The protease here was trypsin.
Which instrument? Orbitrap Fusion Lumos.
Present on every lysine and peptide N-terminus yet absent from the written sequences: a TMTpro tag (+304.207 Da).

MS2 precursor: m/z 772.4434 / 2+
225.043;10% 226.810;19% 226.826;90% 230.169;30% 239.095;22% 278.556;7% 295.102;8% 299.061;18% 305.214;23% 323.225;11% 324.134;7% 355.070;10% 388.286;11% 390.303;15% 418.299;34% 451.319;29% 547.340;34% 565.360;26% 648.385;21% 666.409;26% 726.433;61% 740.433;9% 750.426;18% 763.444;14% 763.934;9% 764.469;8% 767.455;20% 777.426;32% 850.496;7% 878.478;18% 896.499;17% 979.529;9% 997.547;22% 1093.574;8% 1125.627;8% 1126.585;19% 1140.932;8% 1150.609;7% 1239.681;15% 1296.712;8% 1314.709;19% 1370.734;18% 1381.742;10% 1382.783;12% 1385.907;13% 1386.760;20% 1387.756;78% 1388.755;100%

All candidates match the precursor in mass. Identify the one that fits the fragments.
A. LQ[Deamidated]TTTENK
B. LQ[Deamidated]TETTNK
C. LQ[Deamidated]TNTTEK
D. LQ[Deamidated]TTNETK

Option B. b and y ions matched in the spectrum: 11 for A, 14 for B, 8 for C and 8 for D.

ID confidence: 0.99
Assigned peaks:
| m/z | ion |
|---|---|
| 305.214 | tag ion |
| 390.303 | a1 |
| 418.299 | b1 |
| 451.319 | y1 |
| 547.340 | b2 |
| 565.360 | y2 |
| 648.385 | b3 |
| 666.409 | y3 |
| 750.426 | y4-NH3 |
| 763.444 | precursor-H2O++ |
| 763.934 | precursor-NH3++ |
| 767.455 | y4 |
| 777.426 | b4 |
| 878.478 | b5 |
| 896.499 | y5 |
| 979.529 | b6 |
| 997.547 | y6 |
| 1093.574 | b7 |
| 1126.585 | y7 |